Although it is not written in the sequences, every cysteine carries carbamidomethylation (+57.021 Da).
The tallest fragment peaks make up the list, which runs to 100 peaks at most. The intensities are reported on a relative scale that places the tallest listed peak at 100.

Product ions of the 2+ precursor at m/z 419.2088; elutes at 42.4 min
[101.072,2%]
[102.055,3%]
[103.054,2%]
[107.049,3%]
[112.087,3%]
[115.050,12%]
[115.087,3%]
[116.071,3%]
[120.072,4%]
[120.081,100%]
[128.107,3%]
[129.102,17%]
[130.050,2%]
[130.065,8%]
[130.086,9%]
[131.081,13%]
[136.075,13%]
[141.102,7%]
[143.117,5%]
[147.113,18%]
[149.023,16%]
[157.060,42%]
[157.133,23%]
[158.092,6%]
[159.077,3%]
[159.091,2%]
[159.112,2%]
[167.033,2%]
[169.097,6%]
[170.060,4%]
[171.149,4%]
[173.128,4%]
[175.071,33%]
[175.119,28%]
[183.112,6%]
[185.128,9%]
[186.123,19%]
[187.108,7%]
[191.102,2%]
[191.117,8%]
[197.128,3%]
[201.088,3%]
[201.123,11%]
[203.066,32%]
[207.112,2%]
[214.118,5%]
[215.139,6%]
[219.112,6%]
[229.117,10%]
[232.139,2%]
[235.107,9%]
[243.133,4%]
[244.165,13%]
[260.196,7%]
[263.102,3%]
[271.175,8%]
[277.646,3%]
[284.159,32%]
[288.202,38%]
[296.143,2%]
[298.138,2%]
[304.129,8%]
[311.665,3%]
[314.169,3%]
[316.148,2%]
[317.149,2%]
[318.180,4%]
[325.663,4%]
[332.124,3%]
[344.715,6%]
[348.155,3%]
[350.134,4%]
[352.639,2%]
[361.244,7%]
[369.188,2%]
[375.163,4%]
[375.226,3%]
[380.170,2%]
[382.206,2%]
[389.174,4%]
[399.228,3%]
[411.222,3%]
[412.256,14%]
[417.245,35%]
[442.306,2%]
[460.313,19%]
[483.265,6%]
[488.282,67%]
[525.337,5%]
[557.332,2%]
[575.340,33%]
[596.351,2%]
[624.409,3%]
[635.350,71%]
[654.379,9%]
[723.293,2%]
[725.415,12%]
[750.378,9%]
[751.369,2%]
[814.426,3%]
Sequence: SDFAELR (firm, 99%)
Monoisotopic mass: 836.4028 Da
Matched intensity: 47%
Neutral mass: 836.403 Da
Order not shown by the fragments: none
Fragment ions:
102.055,imm E
112.087,imm R-NH3
120.081,imm F
158.092,y1-NH3
175.071,a2
175.119,y1
191.117,int FA-CO
201.088,int AE
203.066,b2
215.139,int EL-CO
219.112,int FA
235.107,int DF-CO
243.133,int EL
263.102,int DF
271.175,y2-NH3
288.202,y2
318.180,y5++
332.124,b3-H2O
348.155,int FAE
350.134,b3
417.245,y3
488.282,y4
635.350,y5
750.378,y6
Another precursor seems to contribute: LAELPAPK, charge 2, m/z 419.75; its peaks: y1 147.113, b2 185.128, y2 244.165, b3 314.169, y4 412.256, y5 525.337, y6 654.379, y7 725.415

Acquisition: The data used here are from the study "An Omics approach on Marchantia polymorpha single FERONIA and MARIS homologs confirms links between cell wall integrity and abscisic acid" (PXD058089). Biological source: Marchantia polymorpha. Recorded for this sample: run type: fraction series; material: thallus with rhizoids; pooled conditions: Tak-1, Tak-2, Mpfer-1, Mpmri-1; extract: strong cation exchange fractionation; fraction: SCX fraction 5. Peptides were produced with trypsin as the protease. Acquisition details: instrument Q Exactive Plus, fragmentation HCD.